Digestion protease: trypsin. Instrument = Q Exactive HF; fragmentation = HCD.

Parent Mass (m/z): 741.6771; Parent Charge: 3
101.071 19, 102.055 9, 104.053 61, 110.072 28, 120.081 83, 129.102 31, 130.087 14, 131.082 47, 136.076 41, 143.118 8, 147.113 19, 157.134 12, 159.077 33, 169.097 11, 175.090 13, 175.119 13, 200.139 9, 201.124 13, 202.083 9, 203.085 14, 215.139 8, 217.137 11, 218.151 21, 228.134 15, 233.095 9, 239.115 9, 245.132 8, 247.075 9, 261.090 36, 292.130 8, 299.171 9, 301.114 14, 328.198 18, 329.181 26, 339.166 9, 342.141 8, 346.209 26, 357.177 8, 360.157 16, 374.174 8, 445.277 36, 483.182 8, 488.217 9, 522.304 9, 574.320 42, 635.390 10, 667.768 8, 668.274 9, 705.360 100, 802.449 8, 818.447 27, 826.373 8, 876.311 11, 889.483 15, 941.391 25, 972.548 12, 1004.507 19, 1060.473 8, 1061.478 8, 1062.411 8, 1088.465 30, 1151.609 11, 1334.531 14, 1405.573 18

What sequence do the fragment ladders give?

Precursor record: m/z 741.6771 | charge 3+ | neutral mass 2222.009 Da.

The y series goes from the C-terminus, and its starting value is water plus a proton (19.018):
y1 147.113: +128.095 = K
y2 218.151: +71.038 = A
y3 346.209: +128.058 = Q
y4 445.277: +99.068 = V
y5 574.320: +129.043 = E
y6 705.360: +131.040 = M
y7 818.447: +113.087 = L/I
y8 889.483: +71.036 = A
y9 1004.507: +115.024 = D
Step from the final y ion to the whole peptide (MH+): 1218.51 = unidentified residues

Stepping through the b ions from the N-terminus, beginning from a proton (1.007):
b2 159.077: +158.070 = a gap that could be A + S, or G + T
b? 826.373: +667.296 = unidentified residues
b? 941.391: +115.018 = D
b? 1088.465: +147.074 = F
b? 1334.531: +246.066 = a gap that could be D + M
b? 1405.573: +71.042 = A

Given the precursor mass, the b ion at 1088.465 and the y ion at 1004.507 break bonds that are 131.05 apart: M

From these steps alone: <gap 158.070><gap 667.296>DFMDALMEVQAK. Each L may be isoleucine.

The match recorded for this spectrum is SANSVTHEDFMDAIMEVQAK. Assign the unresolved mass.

The gap of 158.070 is SA, calculated 158.069.
The gap of 667.296 is NSVTHE, calculated 667.293.
Total: 2221.998 Da calculated, 2222.009 Da from the precursor.

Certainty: near certain
Ion assignments: [(147.113, "y1"), (218.151, "y2"), (346.209, "y3"), (445.277, "y4"), (574.320, "y5"), (705.360, "y6"), (818.447, "y7"), (889.483, "y8"), (1004.507, "y9"), (159.077, "b2"), (826.373, "b8"), (941.391, "b9"), (1088.465, "b10"), (1334.531, "b12"), (667.768, "b12^2+"), (1405.573, "b13"), (129.102, "y1-H2O"), (130.087, "y1-NH3"), (200.139, "y2-H2O"), (201.124, "y2-NH3"), (328.198, "y3-H2O"), (329.181, "y3-NH3"), (342.141, "b4-H2O"), (131.082, "a2"), (1060.473, "a10"), (202.083, "internal-NS"), (217.137, "internal-IM-CO"), (228.134, "internal-VQ"), (233.095, "internal-ME-CO"), (239.115, "internal-TH"), (245.132, "internal-IM"), (247.075, "internal-MD"), (261.090, "internal-ME"), (299.171, "internal-VQA"), (339.166, "internal-EVQ-H2O"), (357.177, "internal-EVQ"), (360.157, "internal-MEV"), (374.174, "internal-IME"), (483.182, "internal-THED"), (488.217, "internal-MEVQ"), (101.071, "imm. Q"), (102.055, "imm. E"), (104.053, "imm. M"), (110.072, "imm. H"), (120.081, "imm. F"), (668.274, "b12^2+ iso1"), (1061.478, "a10 iso1")]